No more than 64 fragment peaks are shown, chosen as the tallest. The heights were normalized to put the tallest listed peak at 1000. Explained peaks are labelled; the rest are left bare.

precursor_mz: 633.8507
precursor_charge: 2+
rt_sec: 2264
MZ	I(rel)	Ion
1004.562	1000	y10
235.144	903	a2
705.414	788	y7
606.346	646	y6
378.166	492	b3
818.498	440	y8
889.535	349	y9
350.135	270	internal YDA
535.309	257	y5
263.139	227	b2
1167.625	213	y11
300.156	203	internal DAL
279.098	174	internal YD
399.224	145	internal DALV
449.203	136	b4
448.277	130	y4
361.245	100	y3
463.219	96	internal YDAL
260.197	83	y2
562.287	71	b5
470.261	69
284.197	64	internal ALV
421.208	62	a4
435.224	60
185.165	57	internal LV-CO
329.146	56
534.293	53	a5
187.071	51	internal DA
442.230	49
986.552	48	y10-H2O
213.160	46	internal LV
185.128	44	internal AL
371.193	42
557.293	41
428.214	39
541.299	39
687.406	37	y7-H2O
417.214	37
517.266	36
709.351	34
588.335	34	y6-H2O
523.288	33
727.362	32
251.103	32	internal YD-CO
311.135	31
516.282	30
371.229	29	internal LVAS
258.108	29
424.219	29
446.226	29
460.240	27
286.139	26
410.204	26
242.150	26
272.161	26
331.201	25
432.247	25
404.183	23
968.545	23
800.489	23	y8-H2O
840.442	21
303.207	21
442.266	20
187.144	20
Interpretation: VYDALVASSTLK (99%)
PTMs: none | Calculated monoisotopic mass: 1265.6867 Da | Error: +0.1 ppm | Intensity explained: 88% | Bond coverage: 10 of 11 | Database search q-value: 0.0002 | Residues whose order the peaks leave open: L11-K12

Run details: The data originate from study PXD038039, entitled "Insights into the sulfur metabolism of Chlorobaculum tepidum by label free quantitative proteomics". The biological material was derived from Chlorobaculum tepidum TLS. Sample conditions: material: extracellular sulfur globules; time: 20 hours post incubation. Digest: trypsin. Fragmentation was done with HCD.